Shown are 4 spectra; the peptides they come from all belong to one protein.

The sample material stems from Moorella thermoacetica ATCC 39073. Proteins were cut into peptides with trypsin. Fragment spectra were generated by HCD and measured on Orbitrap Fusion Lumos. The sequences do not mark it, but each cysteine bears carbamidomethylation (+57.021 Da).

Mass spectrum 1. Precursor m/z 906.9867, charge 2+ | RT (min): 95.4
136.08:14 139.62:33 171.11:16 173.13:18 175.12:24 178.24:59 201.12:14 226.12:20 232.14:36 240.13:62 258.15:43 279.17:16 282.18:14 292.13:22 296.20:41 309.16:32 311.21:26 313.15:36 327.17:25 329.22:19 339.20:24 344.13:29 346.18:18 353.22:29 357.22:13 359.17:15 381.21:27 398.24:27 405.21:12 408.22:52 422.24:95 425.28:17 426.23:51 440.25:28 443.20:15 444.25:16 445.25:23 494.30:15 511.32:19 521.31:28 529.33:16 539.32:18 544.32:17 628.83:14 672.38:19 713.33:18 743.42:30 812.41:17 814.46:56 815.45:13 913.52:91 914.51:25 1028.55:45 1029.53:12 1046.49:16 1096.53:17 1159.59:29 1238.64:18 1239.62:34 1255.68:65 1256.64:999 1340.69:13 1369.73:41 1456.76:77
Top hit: LGSVSIPMDVAAQVVNGR
Confidence: 0.99
Peak assignments: b2 at 171.11, internal-SI-CO at 173.13, y1 at 175.12, internal-SI at 201.12, y2 at 232.14, b3-H2O at 240.13, b3 at 258.15, a4 at 329.22, b4-H2O at 339.20, internal-PMD at 344.13, y3 at 346.18, b4 at 357.22, internal-AQVV at 398.24, b5-H2O at 426.23, internal-PMDV at 443.20, b5 at 444.25, y4 at 445.25, b6-H2O at 539.32, y5 at 544.32, y12++ at 628.83, y6 at 672.38, y7 at 743.42, y8 at 814.46, y9 at 913.52, y10 at 1028.55, y11 at 1159.59, y12-H2O at 1238.64, y12-NH3 at 1239.62, y12 at 1256.64, y13 at 1369.73, y14 at 1456.76

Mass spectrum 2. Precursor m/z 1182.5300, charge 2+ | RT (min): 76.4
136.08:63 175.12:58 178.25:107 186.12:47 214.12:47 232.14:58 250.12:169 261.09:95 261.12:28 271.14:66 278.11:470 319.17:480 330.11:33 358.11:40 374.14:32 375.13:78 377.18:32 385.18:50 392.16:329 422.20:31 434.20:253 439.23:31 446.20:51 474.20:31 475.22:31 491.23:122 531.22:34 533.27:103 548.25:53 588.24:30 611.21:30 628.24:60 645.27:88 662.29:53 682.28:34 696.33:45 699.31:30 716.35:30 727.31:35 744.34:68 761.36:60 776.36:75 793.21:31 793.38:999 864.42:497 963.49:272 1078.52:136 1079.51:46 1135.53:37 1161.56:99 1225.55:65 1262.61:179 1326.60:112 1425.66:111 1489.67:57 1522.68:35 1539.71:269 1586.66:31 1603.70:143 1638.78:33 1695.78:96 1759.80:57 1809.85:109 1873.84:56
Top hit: NYNVNGVNYTM[Oxidation]DVAPYVDSGR
Confidence: 0.99
Peak assignments: imm. Y at 136.08, y1 at 175.12, internal-NV-CO at 186.12, internal-NV at 214.12, y2 at 232.14, a2 at 250.12, b2-NH3 at 261.09, internal-VNG at 271.14, b2 at 278.11, y3 at 319.17, b3-H2O at 374.14, b3-NH3 at 375.13, internal-YNV at 377.18, internal-NVNG at 385.18, b3 at 392.16, y4 at 434.20, b4-NH3 at 474.20, internal-PYVD at 475.22, b4 at 491.23, y5 at 533.27, b5-NH3 at 588.24, b6-NH3 at 645.27, b6 at 662.29, y6 at 696.33, b7-NH3 at 744.34, b7 at 761.36, y7-NH3 at 776.36, y7 at 793.38, y8 at 864.42, y9 at 963.49, y10 at 1078.52, y11-CH4SO at 1161.56, y11 at 1225.55, y12-CH4SO at 1262.61, y12 at 1326.60, y13-CH4SO at 1425.66, y13 at 1489.67, y14-CH4SO at 1539.71, y14-NH3 at 1586.66, y14 at 1603.70, y15-CH4SO at 1638.78, y16 at 1759.80, y17-CH4SO at 1809.85, y17 at 1873.84

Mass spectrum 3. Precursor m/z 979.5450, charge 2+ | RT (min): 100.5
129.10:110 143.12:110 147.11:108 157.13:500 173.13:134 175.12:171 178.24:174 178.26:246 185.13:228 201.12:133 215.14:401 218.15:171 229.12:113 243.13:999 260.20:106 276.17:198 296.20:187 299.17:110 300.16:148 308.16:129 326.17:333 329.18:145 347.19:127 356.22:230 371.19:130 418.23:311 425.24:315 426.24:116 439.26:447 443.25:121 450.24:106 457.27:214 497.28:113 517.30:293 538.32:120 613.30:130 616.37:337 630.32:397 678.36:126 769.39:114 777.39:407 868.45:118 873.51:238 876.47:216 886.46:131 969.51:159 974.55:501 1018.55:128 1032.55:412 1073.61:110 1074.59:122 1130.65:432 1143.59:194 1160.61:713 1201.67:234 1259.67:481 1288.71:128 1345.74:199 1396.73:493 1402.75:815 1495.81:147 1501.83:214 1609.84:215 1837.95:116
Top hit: IELTVGGSAGVTGTVVVAEAK
Confidence: 0.99
Peak assignments: y1-H2O at 129.10, y1 at 147.11, y2-NH3 at 201.12, a2 at 215.14, y2 at 218.15, b2 at 243.13, internal-VAE at 300.16, y3-H2O at 329.18, y3 at 347.19, b3 at 356.22, y4 at 418.23, b4-H2O at 439.26, internal-ELTV at 443.25, b4 at 457.27, y5 at 517.30, b5-H2O at 538.32, y6 at 616.37, y9 at 873.51, y10 at 974.55, y12 at 1130.65, y13 at 1201.67, y14 at 1288.71, y15 at 1345.74, y16 at 1402.75, y17 at 1501.83
Probably mixed in: AIEGMTGLQVVEVNVHVQGVVFPQETR (3+, m/z 979.51): y1 at 175.12, b2 at 185.13, y2 at 276.17, b4 at 371.19, y5 at 630.32, y6 at 777.39, y9 at 1032.55, y10 at 1160.61, y11 at 1259.67, y12 at 1396.73, y13 at 1495.81, y14 at 1609.84

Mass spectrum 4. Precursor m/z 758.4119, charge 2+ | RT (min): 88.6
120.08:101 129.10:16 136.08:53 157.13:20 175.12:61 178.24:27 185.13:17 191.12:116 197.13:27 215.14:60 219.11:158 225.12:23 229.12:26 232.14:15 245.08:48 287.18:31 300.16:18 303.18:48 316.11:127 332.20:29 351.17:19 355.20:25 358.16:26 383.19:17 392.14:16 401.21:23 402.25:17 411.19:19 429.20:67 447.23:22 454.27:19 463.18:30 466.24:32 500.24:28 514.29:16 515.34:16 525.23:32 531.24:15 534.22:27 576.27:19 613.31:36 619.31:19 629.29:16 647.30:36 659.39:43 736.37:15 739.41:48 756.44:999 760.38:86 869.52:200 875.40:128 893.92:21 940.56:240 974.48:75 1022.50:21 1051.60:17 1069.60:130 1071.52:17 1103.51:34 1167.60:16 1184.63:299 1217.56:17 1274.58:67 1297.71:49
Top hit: FAIDEALPGSLVAGR
Confidence: 0.99
Peak assignments: imm. F at 120.08, internal-AI-CO at 157.13, y1 at 175.12, internal-AI at 185.13, a2 at 191.12, b2 at 219.11, internal-ID at 229.12, y2 at 232.14, internal-DE at 245.08, y3 at 303.18, internal-DEA at 316.11, b3 at 332.20, internal-LPGS at 355.20, internal-IDE at 358.16, y4 at 402.25, internal-AIDE at 429.20, b4 at 447.23, b5 at 576.27, a6 at 619.31, b6-H2O at 629.29, b6 at 647.30, y7 at 659.39, y8-NH3 at 739.41, y8 at 756.44, y9 at 869.52, y10 at 940.56, y11-H2O at 1051.60, y11 at 1069.60, y12-NH3 at 1167.60, y12 at 1184.63, y13 at 1297.71
Probably mixed in: ELGNEVDFFYGAR (2+, m/z 758.86): b3 at 300.16, y4 at 466.24, y5 at 613.31, y6 at 760.38, y7 at 875.40, y8 at 974.48, y9 at 1103.51, y10 at 1217.56, y11 at 1274.58

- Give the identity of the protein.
  Copper amine oxidase-like protein (Moth_2343, Q2RG10).

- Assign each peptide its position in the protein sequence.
  FAIDEALPGSLVAGR (344-358), IELTVGGSAGVTGTVVVAEAK (435-455), NYNVNGVNYTMDVAPYVDSGR (636-656), LGSVSIPMDVAAQVVNGR (704-721).

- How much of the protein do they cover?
  75 of 751 residues (10%).